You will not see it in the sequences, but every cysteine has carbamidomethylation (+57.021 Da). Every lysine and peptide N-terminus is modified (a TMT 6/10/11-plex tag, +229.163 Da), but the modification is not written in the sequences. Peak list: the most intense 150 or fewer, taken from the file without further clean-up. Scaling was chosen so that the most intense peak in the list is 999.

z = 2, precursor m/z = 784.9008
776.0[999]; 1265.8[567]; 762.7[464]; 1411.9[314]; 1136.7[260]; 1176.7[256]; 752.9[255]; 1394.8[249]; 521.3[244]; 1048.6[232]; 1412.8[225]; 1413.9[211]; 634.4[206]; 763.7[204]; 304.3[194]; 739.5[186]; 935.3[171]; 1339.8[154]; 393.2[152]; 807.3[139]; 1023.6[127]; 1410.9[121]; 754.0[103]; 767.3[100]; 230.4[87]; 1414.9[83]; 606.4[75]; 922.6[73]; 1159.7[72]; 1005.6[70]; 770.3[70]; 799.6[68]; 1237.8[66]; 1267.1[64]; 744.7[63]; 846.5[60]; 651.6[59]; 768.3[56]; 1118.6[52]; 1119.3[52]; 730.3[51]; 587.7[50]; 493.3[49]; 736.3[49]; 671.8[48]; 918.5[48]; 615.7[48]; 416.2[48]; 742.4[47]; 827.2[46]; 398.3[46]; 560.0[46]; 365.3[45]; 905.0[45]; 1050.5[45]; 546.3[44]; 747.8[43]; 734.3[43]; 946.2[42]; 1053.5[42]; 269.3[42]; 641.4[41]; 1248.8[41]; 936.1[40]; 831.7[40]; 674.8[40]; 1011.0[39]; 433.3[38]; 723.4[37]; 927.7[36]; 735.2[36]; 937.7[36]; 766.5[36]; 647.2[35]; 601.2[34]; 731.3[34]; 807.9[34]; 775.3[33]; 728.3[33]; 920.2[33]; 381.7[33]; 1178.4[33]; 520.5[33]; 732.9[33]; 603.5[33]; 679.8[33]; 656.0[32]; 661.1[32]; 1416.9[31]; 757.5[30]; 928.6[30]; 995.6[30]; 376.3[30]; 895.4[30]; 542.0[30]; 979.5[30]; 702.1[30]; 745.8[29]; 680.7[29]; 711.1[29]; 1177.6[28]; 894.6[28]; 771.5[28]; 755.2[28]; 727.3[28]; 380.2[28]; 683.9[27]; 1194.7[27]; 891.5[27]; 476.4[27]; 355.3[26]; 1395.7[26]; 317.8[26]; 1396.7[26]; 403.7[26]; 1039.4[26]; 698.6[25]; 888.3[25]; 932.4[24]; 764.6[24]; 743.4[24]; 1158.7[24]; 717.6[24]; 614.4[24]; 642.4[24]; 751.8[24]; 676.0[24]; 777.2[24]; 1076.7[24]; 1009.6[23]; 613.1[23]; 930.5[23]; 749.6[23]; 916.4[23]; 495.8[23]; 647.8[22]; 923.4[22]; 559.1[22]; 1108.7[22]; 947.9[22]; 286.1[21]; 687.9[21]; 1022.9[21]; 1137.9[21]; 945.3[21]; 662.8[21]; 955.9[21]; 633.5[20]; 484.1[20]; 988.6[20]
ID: YQLQCTIEER
How sure: very strong
Formula: C64[13C]4H110N17[15N]O22S
Protein match: Flagella associated protein (PAPYR_3879, A0ABQ8ULT4)
Order not fixed by the main ion series: none
Peak annotations: y2 = 304.3, a1 = 365.3, b1 = 393.2, y3 = 433.3, b2 = 521.3, a3 = 606.4, b3 = 634.4, b4 = 762.7, b4 M+1 = 763.7, parent-H2O++ = 776.0, y6 = 807.3, b5 = 922.6, b5 M+1 = 923.4, y7 = 935.3, b6-H2O = 1005.6, b6 = 1023.6, y8 = 1048.6, b7 = 1136.7, b7 M+1 = 1137.9, y9-H2O = 1158.7, y9 = 1176.7, y9 M+1 = 1177.6, b8 = 1265.8, b9 = 1394.8, b9 M+1 = 1395.7

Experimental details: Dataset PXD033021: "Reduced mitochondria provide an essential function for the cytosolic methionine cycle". The sample was sourced from Paratrimastix pyriformis. Conditions of this sample: material: cells; tmt channels: differential centrifugation subcellular fractions (LOPIT). Protease for the digest: trypsin. Instrument: Orbitrap Fusion (fragmentation by CID). MS2 resolution: low (0.5 m/z tolerance).